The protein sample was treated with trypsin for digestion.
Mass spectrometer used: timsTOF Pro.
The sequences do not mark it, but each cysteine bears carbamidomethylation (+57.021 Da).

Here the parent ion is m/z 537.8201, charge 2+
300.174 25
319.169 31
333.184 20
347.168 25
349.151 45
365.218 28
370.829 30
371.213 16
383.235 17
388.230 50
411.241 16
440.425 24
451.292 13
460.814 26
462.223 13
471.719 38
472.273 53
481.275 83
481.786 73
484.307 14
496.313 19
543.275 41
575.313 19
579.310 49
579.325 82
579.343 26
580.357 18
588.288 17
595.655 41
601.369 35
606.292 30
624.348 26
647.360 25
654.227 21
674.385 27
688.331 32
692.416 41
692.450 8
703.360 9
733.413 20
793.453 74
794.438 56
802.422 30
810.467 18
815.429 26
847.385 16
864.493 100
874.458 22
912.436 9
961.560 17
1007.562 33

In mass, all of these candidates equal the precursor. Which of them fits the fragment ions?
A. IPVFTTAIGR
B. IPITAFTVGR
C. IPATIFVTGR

C, IPATIFVTGR.

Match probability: 99%
Identified fragments: 333.184 y3 | 365.218 b4-H2O | 383.235 b4 | 388.230 y7-H2O^2 | 472.273 y9-H2O^2 | 481.275 y9^2 | 496.313 b5 | 579.325 y5 | 692.416 y6 | 793.453 y7 | 864.493 y8 | 961.560 y9